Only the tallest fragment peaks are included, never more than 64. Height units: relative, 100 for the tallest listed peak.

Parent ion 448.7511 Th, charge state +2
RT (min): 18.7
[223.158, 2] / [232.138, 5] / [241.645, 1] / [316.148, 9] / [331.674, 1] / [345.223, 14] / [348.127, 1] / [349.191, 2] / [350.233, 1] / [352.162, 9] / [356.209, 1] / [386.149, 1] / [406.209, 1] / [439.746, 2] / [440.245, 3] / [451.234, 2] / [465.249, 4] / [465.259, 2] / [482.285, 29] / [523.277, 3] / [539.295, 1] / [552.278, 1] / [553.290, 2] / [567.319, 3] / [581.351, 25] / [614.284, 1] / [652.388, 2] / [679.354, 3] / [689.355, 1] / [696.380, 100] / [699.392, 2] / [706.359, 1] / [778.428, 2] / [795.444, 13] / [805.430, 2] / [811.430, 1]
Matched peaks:
232.138	y2
241.645	y4++
316.148	b3
345.223	y3
352.162	int(DVH)
439.746	prec-H2O++
440.245	prec-NH3++
465.259	y4-NH3
482.285	y4
552.278	b5
581.351	y5
679.354	y6-NH3
696.380	y6
778.428	y7-NH3
795.444	y7
Sequence: TVDVHIGR (prob. 99%)
PTMs: none
Error: +0.1 ppm
Bonds covered: 6 of 7
Protein match: Phosphate regulon transcriptional regulatory protein PhoB (phoB, A0A0H3C4Z4)
Taxon: Caulobacter vibrioides
Neutral mass: 895.488 Da

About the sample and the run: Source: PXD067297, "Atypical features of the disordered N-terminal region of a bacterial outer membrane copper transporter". Biological source: Caulobacter vibrioides NA1000. Sample conditions: strain: NA1000; medium: PYE. Protein digestion was performed with trypsin. The peptides were measured on timsTOF Pro.